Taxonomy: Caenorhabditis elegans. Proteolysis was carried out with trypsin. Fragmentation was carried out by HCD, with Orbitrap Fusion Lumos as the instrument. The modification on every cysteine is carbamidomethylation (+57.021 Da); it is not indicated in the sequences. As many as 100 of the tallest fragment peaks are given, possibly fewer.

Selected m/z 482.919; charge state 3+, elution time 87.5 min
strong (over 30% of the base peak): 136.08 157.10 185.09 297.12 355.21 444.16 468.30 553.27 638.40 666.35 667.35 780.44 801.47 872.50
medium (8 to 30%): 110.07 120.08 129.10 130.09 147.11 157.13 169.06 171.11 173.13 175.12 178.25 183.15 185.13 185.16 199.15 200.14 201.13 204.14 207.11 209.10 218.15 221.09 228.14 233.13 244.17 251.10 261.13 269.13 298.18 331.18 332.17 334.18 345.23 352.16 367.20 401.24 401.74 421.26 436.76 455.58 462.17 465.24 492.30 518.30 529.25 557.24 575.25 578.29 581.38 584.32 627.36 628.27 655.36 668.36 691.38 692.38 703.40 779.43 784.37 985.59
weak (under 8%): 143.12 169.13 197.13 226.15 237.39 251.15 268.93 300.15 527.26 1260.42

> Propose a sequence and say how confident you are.
EGGAM(ox)LAYGLIHAK
Chance of being right: 99%
Close rivals: none

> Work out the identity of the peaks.
147.11 -> y1+ | 218.15 -> y2+ | 355.21 -> y3+ | 468.30 -> y4+ | 581.38 -> y5+ | 638.40 -> y6+ | 801.47 -> y7+ | 401.24 -> y7++ | 872.50 -> y8+ | 436.76 -> y8++ | 985.59 -> y9+ | 462.17 -> b5+ | 575.25 -> b6+ | 129.10 -> y1-H2O+ | 130.09 -> y1-NH3+ | 200.14 -> y2-H2O+ | 201.13 -> y2-NH3+ | 169.06 -> b2-H2O+ | 297.12 -> b4-H2O+ | 444.16 -> b5-H2O+ | 557.24 -> b6-H2O+ | 628.27 -> b7-H2O+ | 143.12 -> internal GL-CO | 157.13 -> internal LA-CO | 171.11 -> internal GL | 185.13 -> internal LA | 209.10 -> internal HA | 221.09 -> internal YG | 233.13 -> internal M(ox)L-CO | 251.15 -> internal IH | 261.13 -> internal M(ox)L | 334.18 -> internal YGL | 110.07 -> H immonium | 136.08 -> Y immonium

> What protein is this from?
26S proteasome non-ATPase regulatory subunit 1 (rpn-2, Q18115), residues 416 to 429.

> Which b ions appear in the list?
b5 and b6.